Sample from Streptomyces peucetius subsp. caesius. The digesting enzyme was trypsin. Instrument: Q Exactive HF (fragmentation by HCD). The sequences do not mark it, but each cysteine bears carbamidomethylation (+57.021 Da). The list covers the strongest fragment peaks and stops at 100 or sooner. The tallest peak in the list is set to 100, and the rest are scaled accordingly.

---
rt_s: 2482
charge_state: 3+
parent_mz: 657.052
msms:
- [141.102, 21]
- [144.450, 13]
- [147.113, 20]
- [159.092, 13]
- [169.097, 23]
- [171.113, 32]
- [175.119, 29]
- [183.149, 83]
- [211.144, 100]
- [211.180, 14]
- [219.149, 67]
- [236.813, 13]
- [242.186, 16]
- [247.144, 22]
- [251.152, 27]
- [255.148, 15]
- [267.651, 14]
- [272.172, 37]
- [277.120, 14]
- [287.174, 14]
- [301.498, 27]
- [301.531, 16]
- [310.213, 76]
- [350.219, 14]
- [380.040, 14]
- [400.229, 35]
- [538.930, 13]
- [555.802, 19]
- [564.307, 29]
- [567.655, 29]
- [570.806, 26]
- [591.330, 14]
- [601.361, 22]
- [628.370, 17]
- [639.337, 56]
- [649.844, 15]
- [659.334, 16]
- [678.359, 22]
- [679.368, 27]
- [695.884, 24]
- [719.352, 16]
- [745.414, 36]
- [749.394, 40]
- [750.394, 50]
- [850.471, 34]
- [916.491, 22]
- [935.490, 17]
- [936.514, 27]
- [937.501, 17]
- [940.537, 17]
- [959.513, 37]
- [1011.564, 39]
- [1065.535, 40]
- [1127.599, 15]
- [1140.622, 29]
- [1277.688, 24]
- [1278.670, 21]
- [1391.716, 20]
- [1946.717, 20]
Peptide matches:
* LGVPIVIHEANARPGLANK, probability 99%
Elemental formula: C88H149N27O24
Theoretical neutral mass: 1968.1269 Da
Source protein: UDP-N-acetylglucosamine--N-acetylmuramyl-(pentapeptide) pyrophosphoryl-undecaprenol N-acetylglucosamine transferase (murG, A0ABY6I3R8)
Observed mass: 1968.134 Da
Annotation:
- y1, 147.113
- b2, 171.113
- a3, 242.186
- internal VPI, 310.213
- internal VIH, 350.219
- y11^2, 570.806
- y12^2, 639.337
- y13^2, 695.884
- y14^2, 745.414
- y16^2, 850.471
- y9, 940.537
- y10, 1011.564
- y11, 1140.622
- y12, 1277.688